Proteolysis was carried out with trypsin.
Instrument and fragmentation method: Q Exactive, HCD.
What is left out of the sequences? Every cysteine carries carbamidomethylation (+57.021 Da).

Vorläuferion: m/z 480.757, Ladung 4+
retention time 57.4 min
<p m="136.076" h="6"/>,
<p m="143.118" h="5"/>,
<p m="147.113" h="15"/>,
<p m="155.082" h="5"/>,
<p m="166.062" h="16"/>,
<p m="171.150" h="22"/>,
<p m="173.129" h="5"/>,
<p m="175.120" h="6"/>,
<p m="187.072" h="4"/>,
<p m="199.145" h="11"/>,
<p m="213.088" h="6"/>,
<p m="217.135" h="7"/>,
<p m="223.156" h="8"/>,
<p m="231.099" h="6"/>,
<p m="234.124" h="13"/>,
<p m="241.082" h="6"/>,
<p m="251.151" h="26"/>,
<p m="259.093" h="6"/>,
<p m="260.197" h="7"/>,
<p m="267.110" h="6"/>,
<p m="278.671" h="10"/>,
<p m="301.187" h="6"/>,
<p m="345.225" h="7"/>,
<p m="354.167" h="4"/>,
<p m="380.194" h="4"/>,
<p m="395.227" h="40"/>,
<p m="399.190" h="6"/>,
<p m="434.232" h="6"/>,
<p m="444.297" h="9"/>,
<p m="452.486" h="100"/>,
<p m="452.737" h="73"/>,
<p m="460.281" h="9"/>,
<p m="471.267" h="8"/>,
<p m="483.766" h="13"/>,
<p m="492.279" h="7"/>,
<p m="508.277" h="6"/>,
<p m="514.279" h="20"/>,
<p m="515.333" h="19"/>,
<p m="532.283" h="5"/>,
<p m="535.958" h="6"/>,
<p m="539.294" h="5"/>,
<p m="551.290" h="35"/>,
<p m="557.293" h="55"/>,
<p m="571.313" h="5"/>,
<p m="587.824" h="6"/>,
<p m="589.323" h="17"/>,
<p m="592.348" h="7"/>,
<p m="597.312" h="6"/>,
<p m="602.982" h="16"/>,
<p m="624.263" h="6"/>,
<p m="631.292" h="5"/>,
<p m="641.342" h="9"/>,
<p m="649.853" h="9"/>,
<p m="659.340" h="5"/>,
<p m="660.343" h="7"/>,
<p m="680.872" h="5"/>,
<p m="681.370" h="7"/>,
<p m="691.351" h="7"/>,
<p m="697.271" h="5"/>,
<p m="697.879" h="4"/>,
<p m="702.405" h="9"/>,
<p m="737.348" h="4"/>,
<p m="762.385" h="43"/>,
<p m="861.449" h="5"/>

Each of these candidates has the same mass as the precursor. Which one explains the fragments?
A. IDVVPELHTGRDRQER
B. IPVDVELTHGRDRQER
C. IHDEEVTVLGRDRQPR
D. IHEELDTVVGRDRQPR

Select D (IHEELDTVVGRDRQPR). Matching the b and y ions to the spectrum gives 2 for A, 2 for B, 6 for C and 12 for D.

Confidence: confident, 99%
Fragment ions:
* 175.120 = y_1
* 223.156 = a_2
* 251.151 = b_2
* 278.671 = y_4²⁺
* 380.194 = b_3
* 395.227 = y_10³⁺
* 434.232 = y_7-NH3²⁺
* 452.486 = y_15⁴⁺
* 452.737 = y_15⁴⁺+i
* 471.267 = y_12³⁺
* 483.766 = y_8-NH3²⁺
* 492.279 = y_8²⁺
* 514.279 = y_13³⁺
* 557.293 = y_14³⁺
* 602.982 = y_15³⁺
* 641.342 = y_11-NH3²⁺
* 649.853 = y_11²⁺
* 697.879 = y_12-NH3²⁺
* 737.348 = b_6